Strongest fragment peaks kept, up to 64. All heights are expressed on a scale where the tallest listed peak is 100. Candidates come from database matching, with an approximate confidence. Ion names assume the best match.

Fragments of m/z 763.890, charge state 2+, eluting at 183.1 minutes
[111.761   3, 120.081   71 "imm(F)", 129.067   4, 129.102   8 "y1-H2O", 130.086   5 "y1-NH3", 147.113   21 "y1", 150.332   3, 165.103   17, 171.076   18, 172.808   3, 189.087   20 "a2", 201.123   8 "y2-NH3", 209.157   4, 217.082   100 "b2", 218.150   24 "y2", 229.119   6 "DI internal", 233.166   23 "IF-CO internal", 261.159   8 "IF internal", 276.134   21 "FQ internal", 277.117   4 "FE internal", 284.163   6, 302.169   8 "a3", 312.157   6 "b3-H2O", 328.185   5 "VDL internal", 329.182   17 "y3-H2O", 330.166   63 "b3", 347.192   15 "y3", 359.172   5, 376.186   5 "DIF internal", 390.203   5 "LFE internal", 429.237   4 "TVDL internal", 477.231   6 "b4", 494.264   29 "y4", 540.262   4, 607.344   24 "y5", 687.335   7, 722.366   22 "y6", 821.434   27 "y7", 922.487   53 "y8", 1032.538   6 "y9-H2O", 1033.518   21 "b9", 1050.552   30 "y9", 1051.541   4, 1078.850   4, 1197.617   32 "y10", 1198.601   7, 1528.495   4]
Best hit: TDIFQTVDLFEAK
Conf.: high
Molecular formula: C70H107N15O23
Theoretical neutral mass: 1525.7664 Da
Matched intensity: 88%
Cleavages seen: 11 of 12
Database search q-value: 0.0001
Protein match: Transgelin (TAGLN, B5FXC3)
Position in protein: 109-121

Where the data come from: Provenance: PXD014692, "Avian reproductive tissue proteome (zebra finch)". The sample material stems from Taeniopygia guttata. Proteins were subjected to digestion with trypsin. Setup: Q Exactive, HCD.